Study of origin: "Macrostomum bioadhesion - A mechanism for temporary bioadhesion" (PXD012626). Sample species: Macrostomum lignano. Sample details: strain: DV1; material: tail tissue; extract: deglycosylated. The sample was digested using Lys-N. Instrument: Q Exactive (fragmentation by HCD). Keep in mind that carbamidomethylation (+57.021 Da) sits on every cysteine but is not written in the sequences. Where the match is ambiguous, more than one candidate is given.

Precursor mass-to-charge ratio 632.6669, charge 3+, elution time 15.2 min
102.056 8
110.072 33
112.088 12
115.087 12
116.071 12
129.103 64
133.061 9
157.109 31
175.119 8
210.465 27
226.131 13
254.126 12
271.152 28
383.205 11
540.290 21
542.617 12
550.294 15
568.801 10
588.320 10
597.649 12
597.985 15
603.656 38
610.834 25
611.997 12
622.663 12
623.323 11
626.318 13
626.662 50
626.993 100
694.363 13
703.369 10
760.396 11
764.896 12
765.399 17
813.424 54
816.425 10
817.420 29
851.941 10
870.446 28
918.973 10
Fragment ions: imm(R-NH3) = 112.09, b2-NH3 = 254.13, b2 = 271.15, b8++ = 383.21, b11++ = 540.29, y18+++ = 542.62, b12++ = 568.80, b6 = 623.32, precursor-H2O+++ = 626.66, precursor-NH3+++ = 626.99, b7 = 694.36, b15++ = 703.37, y8 = 760.40, y17++ = 764.90, b8 = 765.40, y18++ = 813.42, b17-NH3++ = 816.43, y9 = 817.42, b18-NH3++ = 851.94, y19++ = 870.45
Plausible peptides:
1. RNPPASAAASRGPATSRAAS (strong, 90%)
PTMs: none
Error: +3.5 ppm
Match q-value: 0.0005
Precursor neutral mass: 1894.979 Da